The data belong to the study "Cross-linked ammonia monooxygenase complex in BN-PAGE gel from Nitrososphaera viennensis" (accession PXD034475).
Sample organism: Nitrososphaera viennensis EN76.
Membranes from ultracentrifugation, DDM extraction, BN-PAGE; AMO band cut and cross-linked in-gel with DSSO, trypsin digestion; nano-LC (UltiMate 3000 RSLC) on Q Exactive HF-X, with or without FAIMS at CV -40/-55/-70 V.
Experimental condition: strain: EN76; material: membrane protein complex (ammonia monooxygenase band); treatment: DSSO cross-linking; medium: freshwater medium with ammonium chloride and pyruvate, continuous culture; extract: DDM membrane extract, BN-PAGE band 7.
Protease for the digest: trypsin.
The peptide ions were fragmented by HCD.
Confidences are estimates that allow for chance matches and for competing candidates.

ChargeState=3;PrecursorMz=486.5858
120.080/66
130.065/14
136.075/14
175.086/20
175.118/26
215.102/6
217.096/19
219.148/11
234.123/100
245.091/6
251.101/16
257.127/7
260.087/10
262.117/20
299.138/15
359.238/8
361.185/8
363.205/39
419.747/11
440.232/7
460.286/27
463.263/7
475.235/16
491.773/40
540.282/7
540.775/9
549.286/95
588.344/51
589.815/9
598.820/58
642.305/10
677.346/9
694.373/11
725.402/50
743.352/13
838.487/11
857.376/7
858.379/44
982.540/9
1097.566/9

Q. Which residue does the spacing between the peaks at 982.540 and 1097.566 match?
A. Gap 115.026: aspartate (D), residue mass 115.027.

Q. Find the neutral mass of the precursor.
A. 1456.736 Da, which is the difference m/z − 1.00728 multiplied by 3.

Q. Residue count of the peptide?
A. It contains 13 residues.

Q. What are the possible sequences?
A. NFVDGSLHQTAIR [confident]

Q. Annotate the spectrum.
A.
120.080,immonium F
175.118,y1
215.102,int VD
234.123,a2
245.091,b2-NH3
260.087,int DGS
262.117,b2
359.238,y3
361.185,b3
363.205,y6^2
419.747,y7^2
460.286,y4
463.263,y8^2
491.773,y9^2
540.282,y10-H2O^2
540.775,y10-NH3^2
549.286,y10^2
588.344,y5
589.815,y11-H2O^2
598.820,y11^2
725.402,y6
838.487,y7
982.540,y9
1097.566,y10